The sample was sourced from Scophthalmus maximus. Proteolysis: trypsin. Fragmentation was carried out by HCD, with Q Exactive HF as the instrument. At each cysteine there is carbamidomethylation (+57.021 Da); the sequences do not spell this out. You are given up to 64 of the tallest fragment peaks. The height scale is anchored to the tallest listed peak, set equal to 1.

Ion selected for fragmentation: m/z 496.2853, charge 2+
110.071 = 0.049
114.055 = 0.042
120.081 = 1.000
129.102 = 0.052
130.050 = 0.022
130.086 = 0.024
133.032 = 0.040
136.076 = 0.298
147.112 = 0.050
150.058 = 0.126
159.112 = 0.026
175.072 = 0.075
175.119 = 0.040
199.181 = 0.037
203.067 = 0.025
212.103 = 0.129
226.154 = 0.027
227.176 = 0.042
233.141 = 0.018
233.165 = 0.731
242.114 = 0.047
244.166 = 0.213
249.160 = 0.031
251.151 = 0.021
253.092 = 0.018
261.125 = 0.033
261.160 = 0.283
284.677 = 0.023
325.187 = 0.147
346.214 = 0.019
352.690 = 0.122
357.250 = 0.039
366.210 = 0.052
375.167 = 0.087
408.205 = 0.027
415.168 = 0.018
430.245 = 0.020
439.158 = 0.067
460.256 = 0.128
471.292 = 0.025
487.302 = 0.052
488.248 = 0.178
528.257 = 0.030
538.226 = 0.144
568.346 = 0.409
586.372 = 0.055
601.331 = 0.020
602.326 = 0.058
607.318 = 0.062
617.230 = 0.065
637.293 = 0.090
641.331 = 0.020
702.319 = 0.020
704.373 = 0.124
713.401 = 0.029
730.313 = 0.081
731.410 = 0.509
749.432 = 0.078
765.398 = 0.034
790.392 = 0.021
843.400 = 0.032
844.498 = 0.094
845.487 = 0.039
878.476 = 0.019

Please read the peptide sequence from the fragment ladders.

The precursor, m/z 496.2853 with charge state 2+, has neutral mass 990.556 Da.

y series, C-terminal residue first, counted from water plus a proton (19.018):
y1 147.112: +128.094 = K
y2 244.166: +97.054 = P
y3 357.250: +113.084 = L/I
y4 471.292: +114.042 = N
y5 568.346: +97.054 = P
y6 731.410: +163.064 = Y
y7 844.498: +113.088 = L/I
Intact peptide (MH+) less the final y ion: 147.07 = F

It matches FLYPNIPK, which is 990.554 Da by calculation. The masses do not tell L from I, so that choice is not read from the ladders.

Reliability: 0.99
Ion assignments:
120.081	imm. F
129.102	y(1)-H2O
130.086	y(1)-NH3
136.076	imm. Y
147.112	y(1)
212.103	internal PN
226.154	y(2)-H2O
233.165	a(2)
244.166	y(2)
261.125	internal YP
261.160	b(2)
284.677	y(5)²⁺
325.187	internal PNI
357.250	y(3)
366.210	y(6)²⁺
375.167	internal YPN
471.292	y(4)
488.248	internal LYPN
568.346	y(5)
731.410	y(6)
844.498	y(7)